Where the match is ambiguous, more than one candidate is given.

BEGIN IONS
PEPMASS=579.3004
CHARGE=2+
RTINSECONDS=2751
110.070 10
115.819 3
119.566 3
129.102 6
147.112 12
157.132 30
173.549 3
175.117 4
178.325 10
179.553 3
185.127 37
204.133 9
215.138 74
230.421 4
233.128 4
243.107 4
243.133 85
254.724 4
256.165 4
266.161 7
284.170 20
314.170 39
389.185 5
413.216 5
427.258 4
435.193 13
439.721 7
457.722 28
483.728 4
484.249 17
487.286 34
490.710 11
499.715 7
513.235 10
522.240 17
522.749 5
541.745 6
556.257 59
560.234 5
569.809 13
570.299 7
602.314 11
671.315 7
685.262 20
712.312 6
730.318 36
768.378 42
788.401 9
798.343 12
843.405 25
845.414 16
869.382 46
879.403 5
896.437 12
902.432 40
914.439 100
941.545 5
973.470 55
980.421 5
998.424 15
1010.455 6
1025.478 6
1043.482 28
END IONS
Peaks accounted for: y1 +K = 147.112, y2 +G = 204.133, y5 +PSV = 487.286, y6 +D = 602.314, y7 +W = 788.401, y8 +G = 845.414, y9 +G = 902.432, y10 +A = 973.470, y11²⁺ +A = 522.749, b2 +LA = 185.127, b3 +A = 256.165, b7 = 671.315, b8 +P = 768.378, y1-H2O = 129.102, a2 = 157.132, precursor-H2O²⁺ = 570.299
Sequence: LAAGGWDPSVGK, 99%
Modified residues: none; Chemical formula: C52H80N14O16; Monoisotopic mass: 1156.5877 Da; Mass error: -1.2 ppm; Explained intensity: 29%; Observed mass: 1156.586 Da; Residues the ladder does not order: S9-V10

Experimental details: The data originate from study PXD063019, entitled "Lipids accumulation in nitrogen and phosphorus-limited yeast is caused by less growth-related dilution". Species in the dataset: Yarrowia lipolytica and Rhodotorula toruloides. The sample: strain: IFO0880; material: cells; method: label-free data-dependent acquisition, Orbitrap Fusion Lumos. Proteins were subjected to digestion with trypsin. The technique used to fragment the peptides was HCD.